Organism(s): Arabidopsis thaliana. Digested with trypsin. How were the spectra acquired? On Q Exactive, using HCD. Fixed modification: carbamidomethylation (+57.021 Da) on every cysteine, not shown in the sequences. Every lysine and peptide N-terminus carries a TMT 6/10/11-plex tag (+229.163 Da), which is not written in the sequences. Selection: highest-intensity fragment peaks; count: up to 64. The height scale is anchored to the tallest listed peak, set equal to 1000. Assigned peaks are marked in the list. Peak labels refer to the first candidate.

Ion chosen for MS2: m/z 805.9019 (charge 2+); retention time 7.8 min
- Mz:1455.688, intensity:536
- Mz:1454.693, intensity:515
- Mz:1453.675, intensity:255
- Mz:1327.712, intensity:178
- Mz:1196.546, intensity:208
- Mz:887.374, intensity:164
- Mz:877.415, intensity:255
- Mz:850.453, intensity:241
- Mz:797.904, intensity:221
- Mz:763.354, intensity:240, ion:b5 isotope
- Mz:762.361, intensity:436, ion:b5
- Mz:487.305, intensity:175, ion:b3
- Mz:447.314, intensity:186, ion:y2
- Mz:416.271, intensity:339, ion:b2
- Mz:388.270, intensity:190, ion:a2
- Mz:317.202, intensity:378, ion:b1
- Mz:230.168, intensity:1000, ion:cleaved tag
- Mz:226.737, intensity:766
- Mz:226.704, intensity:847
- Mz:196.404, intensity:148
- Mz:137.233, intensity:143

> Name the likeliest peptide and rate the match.
1. SVACDNCQAK	0.99

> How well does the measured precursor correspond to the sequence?
A theoretical m/z of 805.9052 puts the error at -4.1 ppm.